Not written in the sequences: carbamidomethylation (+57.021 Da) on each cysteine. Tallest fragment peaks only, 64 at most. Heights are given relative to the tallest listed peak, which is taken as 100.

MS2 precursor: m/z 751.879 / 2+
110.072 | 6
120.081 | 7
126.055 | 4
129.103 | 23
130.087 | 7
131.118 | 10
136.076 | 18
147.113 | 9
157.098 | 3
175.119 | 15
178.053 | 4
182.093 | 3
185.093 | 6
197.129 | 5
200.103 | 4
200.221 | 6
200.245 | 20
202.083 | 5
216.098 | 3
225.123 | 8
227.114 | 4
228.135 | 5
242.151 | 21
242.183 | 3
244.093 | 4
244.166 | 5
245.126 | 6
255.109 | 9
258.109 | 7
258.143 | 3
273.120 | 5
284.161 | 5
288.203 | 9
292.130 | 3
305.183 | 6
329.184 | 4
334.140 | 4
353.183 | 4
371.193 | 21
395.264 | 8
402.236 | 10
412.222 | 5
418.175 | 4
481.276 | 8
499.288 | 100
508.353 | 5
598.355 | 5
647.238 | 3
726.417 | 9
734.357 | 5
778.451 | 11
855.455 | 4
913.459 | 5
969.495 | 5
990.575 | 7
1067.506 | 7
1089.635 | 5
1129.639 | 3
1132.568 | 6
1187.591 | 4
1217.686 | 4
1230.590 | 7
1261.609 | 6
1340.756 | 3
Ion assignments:
147.113: y1
305.183: y3
402.236: y4
499.288: y5
598.355: y6
726.417: y8
855.455: y9
969.495: y10
1132.568: y11
1261.609: y12
242.151: b2
371.193: b3
129.103: y1-H2O
130.087: y1-NH3
481.276: y5-H2O
225.123: b2-NH3
353.183: b3-H2O
157.098: int PS-CO
185.093: int PS
197.129: int VP
216.098: int NE-CO
228.135: int GAV
244.093: int NE
258.109: int QE
136.076: Imm-Y
Possible sequences:
#1 IQEYNEGAVPPSAK (prob. 0.99)
Chemical formula: C66H103N17O23
Monoisotopic mass: 1501.7413 Da
Backbone bonds with an ion: 10 of 13
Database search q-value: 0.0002
Source protein: Basement membrane-specific heparan sulfate proteoglycan core protein (GEV33_012193, A0A8J6HA11)
Organism: Tenebrio molitor

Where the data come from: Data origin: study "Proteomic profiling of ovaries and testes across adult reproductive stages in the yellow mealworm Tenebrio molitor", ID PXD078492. Organism(s): Tenebrio molitor. Sample details: material: ovary; time: 1 days post-eclosion. Enzymatic digestion was performed using trypsin. Acquisition details: instrument Q Exactive HF, fragmentation HCD.